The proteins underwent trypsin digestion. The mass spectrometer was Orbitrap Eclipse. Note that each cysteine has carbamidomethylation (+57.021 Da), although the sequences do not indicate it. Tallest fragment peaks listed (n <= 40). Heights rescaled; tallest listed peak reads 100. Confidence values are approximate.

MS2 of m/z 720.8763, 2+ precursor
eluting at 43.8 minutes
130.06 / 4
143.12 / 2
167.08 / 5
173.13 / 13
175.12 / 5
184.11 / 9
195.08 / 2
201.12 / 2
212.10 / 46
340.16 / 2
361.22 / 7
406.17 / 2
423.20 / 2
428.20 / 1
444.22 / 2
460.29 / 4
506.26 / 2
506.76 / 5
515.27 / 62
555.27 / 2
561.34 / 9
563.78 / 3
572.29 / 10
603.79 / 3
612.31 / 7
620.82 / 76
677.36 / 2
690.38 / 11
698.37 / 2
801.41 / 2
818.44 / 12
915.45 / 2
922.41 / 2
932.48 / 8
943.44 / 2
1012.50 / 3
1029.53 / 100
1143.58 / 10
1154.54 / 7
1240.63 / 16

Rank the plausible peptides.
SLPNPNQETVSVR
Conf.: 99%
Alternative assignments: none found

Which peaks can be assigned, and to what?
a2+ 173.13 | y1+ 175.12 | int PN-CO 184.11 | b2+ 201.12 | int PN 212.10 | int PNQ 340.16 | y3+ 361.22 | int PNPN 423.20 | y4+ 460.29 | y9-H2O++ 506.26 | y9-NH3++ 506.76 | y9++ 515.27 | y5+ 561.34 | y10-NH3++ 563.78 | y10++ 572.29 | y11-NH3++ 612.31 | y11++ 620.82 | y12++ 677.36 | y6+ 690.38 | y7-NH3+ 801.41 | y7+ 818.44 | y8-NH3+ 915.45 | y8+ 932.48 | y9-NH3+ 1012.50 | y9+ 1029.53 | y10+ 1143.58 | y11+ 1240.63